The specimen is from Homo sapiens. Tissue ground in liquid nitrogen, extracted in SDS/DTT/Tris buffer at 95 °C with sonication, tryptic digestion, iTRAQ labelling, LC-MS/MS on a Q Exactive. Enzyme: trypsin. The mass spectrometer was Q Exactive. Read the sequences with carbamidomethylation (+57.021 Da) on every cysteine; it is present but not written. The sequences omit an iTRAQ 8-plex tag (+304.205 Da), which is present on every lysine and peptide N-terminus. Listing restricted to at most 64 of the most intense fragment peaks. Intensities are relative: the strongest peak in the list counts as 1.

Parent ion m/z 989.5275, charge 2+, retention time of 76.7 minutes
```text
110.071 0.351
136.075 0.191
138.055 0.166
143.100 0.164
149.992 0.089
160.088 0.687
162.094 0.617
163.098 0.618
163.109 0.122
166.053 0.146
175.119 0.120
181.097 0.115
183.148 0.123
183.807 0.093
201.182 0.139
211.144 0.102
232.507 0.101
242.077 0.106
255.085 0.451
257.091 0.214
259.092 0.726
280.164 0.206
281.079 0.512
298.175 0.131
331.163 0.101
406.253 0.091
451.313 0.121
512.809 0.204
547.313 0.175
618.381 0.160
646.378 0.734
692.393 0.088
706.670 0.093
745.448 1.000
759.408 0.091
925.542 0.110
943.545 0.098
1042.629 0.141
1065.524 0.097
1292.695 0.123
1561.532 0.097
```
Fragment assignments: 166.053 [y1] | 280.164 [internal-VPT-H2O] | 281.079 [y2] | 298.175 [internal-VPT] | 547.313 [b2] | 618.381 [a3] | 646.378 [b3] | 745.448 [b4] | 925.542 [b6-H2O] | 943.545 [b6]
ID: QNVVPTVLALGSDVDM[+15.9949] [very likely, 85%]
Mods: oxidation on M16 | Formula: C78[13C]7H144N21[15N]O29S | Theoretical neutral mass: 1977.0395 Da | Mass error: +0.5 ppm | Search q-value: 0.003 | Protein match: Collagen alpha-2(VI) chain (COL6A2, P12110) | Location: 967-982 | Species: Homo sapiens | Precursor neutral mass: 1977.040 Da